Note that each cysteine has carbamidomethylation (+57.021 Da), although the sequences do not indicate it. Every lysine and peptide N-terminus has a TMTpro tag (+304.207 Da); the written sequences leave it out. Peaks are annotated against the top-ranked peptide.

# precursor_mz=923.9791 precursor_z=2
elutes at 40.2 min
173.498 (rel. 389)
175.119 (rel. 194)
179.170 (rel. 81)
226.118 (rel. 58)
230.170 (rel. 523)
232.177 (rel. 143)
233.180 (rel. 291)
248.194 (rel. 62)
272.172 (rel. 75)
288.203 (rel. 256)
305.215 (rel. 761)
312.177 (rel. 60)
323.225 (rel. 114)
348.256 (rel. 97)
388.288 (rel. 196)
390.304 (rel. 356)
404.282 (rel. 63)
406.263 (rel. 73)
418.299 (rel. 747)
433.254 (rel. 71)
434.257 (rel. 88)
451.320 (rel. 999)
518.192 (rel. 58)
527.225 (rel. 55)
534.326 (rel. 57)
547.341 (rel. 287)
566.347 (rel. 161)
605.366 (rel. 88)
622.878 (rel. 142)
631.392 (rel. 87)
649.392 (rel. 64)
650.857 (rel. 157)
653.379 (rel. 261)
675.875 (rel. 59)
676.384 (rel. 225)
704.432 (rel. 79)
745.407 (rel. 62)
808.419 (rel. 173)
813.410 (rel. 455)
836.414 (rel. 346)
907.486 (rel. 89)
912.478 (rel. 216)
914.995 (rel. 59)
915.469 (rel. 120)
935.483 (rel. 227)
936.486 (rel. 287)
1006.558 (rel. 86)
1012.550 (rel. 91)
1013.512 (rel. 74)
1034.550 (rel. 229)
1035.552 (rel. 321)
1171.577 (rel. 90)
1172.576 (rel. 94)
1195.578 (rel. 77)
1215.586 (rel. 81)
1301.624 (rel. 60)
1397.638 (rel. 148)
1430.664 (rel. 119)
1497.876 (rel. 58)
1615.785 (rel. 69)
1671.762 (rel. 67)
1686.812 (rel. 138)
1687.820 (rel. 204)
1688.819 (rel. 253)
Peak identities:
- y(1), 451.320
- tag ion, 305.215
- b(1), 418.299
- y(4), 813.410
- a(1), 390.304
- b(4), 836.414
- b(2), 547.341
- y(3), 653.379
- b(6), 1034.550
- b(5), 935.483
- b(3), 676.384
- y(5), 912.478
- a(4), 808.419
- y(2), 566.347
- p-17^2, 915.469
- y(7) isotope, 1172.576
- y(7), 1171.577
- a(5), 907.486
- a(6), 1006.558
- internal-EECV, 518.192
Likeliest peptide: IEECVVCSDK
Certainty: almost certain
Precursor error: -1.4 ppm
Share of listed intensity explained: 51%
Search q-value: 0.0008
Protein: E3 ubiquitin-protein ligase MIB1 (Mib1, D3ZUV2)
Protein's organism: Rattus norvegicus
Observed mass: 1845.944 Da
Order not shown by the fragments: none

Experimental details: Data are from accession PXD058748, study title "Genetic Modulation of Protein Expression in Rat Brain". Sample species: Rattus norvegicus. Conditions of this sample: material: whole brain. Digested with trypsin. Data were collected with HCD fragmentation on Orbitrap Fusion.